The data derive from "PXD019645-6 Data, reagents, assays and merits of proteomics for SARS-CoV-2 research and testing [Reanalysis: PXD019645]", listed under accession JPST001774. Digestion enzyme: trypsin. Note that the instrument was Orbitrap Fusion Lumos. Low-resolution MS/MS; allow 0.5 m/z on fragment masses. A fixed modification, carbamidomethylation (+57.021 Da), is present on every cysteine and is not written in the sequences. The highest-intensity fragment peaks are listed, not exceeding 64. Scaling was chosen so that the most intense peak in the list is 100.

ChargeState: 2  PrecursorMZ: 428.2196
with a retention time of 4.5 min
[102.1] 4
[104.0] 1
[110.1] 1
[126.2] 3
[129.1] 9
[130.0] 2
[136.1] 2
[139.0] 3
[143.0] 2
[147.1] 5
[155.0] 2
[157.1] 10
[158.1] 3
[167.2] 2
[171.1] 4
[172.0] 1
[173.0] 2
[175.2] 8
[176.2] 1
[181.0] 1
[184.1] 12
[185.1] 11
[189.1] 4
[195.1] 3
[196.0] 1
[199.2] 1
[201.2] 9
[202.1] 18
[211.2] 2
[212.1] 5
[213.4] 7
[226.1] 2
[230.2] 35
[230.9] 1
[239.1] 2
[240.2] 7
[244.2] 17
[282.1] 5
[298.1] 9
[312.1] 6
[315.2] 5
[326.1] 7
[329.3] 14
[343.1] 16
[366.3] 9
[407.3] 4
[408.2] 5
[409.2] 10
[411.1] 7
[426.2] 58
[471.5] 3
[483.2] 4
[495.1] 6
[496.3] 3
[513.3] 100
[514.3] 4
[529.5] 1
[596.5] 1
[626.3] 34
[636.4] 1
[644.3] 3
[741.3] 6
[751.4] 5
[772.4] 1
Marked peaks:
m/z 175.2: y1
m/z 329.3: y3
m/z 426.2: y4
m/z 513.3: y5
m/z 626.3: y6
m/z 741.3: y7
m/z 230.2: b2
m/z 343.1: b3
m/z 157.1: y1-H2O
m/z 312.1: y3-NH3
m/z 408.2: y4-H2O
m/z 409.2: y4-NH3
m/z 212.1: b2-H2O
m/z 326.1: b3-NH3
m/z 202.1: a2
m/z 315.2: a3
m/z 514.3: y5 isotope
Sequence: NDISPPGR - 99%
Formula: C35H58N12O13
Explained intensity: 64%
Bonds covered: 6 of 7
Measured neutral mass: 854.425 Da